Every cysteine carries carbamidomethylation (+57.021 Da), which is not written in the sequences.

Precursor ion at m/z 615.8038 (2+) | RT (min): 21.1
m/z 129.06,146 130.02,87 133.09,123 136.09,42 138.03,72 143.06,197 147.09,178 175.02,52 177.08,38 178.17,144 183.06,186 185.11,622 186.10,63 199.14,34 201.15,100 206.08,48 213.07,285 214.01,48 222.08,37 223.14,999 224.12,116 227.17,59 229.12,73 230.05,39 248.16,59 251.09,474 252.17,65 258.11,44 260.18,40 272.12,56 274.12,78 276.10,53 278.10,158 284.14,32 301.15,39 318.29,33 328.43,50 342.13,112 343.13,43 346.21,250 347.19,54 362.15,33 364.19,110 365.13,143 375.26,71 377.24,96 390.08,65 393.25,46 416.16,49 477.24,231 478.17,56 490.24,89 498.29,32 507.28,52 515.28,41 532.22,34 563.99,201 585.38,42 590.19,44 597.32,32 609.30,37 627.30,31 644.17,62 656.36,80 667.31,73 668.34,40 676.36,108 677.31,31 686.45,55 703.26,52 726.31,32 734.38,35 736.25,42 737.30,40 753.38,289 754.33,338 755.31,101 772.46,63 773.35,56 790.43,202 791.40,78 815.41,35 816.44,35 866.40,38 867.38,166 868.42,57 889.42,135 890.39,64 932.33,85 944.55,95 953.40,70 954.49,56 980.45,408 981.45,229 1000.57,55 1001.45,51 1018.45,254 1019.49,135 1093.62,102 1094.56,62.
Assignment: HILISCNDMK
Match confidence: 99%
Other candidates: none
Modifications: only the fixed ones
Formula: C51H87N15O16S2
Error: +2.7 ppm
Bond coverage: 9 of 9
Order not fixed by the main ion series: none
Peak assignments: {"129.06": "y1-H2O", "147.09": "y1", "223.14": "a2", "251.09": "b2", "260.18": "y2-H2O", "278.10": "y2", "346.21": "b3-H2O", "364.19": "b3", "393.25": "y3", "477.24": "b4", "478.17": "b4 isotope", "507.28": "y4", "667.31": "y5", "668.34": "y5 isotope", "736.25": "y6-H2O", "754.33": "y6", "755.31": "y6 isotope", "867.38": "y7", "868.42": "y7 isotope", "953.40": "b8", "980.45": "y8", "981.45": "y8 isotope", "1093.62": "y9", "1094.56": "y9 isotope"}

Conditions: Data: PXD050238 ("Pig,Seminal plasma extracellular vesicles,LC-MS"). Sample species: Sus scrofa domesticus. The sample: strain: Yorkshire; material: seminal plasma extracellular vesicles; extract: ultracentrifugation-isolated vesicles, urea lysis, FASP trypsin digest. Digestion protease: trypsin. How were the spectra acquired? On Orbitrap Fusion, using HCD. Fragment masses are of low resolution, good to about 0.5 m/z.